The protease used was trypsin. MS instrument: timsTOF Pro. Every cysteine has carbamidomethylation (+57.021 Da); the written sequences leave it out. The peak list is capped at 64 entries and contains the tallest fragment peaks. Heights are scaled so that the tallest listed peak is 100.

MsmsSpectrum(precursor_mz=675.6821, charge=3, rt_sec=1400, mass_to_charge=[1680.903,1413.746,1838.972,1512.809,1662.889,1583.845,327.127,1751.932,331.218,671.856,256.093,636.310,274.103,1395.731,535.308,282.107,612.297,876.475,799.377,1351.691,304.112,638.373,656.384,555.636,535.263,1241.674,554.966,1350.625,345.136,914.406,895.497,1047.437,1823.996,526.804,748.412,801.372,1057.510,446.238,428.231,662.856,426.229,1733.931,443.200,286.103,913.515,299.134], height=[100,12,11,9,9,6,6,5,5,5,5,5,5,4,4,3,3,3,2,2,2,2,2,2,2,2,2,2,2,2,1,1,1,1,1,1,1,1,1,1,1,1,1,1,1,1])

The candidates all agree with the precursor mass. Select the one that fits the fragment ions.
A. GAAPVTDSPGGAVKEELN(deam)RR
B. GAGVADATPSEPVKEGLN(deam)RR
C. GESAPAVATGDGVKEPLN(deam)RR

Answer: C
Matches among the b and y ions: 4 for A, 3 for B and 17 for C.

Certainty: 0.95
Fragment matches: b3-H2O (256.093), b3 (274.103), b4-H2O (327.127), y2 (331.218), b4 (345.136), y3 (446.238), y9-NH3^2+ (526.804), y9^2+ (535.308), b7 (612.297), y5 (656.384), y12-H2O^2+ (662.856), y12^2+ (671.856), y17^2+ (876.475), y7-H2O (895.497), y7 (913.515), y11 (1241.674), y13-H2O (1395.731), y13 (1413.746), y14 (1512.809), y15 (1583.845), y16-H2O (1662.889), y16 (1680.903), y17-H2O (1733.931), y17 (1751.932), y18 (1838.972)